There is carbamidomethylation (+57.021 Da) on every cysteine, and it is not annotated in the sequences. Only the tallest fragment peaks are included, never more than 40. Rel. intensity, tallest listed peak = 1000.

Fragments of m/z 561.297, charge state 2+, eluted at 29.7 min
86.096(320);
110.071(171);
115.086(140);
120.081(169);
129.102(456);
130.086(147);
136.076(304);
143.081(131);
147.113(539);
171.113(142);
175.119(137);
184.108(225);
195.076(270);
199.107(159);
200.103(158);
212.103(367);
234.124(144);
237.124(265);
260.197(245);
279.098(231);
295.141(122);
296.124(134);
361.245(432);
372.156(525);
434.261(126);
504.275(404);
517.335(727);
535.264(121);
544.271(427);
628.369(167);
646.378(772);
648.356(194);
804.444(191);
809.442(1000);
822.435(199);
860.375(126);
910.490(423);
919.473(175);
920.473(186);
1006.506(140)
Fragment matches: 147.11 -> y1 | 260.20 -> y2 | 361.25 -> y3 | 517.34 -> y5 | 646.38 -> y6 | 809.44 -> y7 | 910.49 -> y8 | 504.28 -> y9++ | 212.10 -> b2 | 129.10 -> y1-H2O | 130.09 -> y1-NH3 | 628.37 -> y6-H2O | 195.08 -> b2-NH3 | 295.14 -> b3-H2O | 296.12 -> b3-NH3 | 184.11 -> a2 | 171.11 -> int PT-CO | 199.11 -> int PT | 86.10 -> immonium L/I | 136.08 -> immonium Y
Ranking:
#1 NPTYEGVTLK	very high, 99%
Modifications: none
Calculated monoisotopic mass: 1120.5764 Da
Cleavages seen: 8 of 9
Observed mass: 1120.579 Da
Stretches of unproven order: G6-V7

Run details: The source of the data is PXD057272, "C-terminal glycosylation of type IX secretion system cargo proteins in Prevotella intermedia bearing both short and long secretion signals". This one is from Prevotella intermedia ATCC 25611 = DSM 20706. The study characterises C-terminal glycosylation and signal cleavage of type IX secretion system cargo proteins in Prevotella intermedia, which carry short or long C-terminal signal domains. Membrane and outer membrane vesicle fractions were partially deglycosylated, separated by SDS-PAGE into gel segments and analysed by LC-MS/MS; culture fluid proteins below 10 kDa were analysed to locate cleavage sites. Conditions of this sample: strain: ATCC 25611; medium: brain-heart infusion and tryptic soy broth with hemin, vitamin K and cysteine; time: 24 h growth. Digestion of the proteins employed trypsin. The experiment used Orbitrap Fusion Lumos as its mass spectrometer.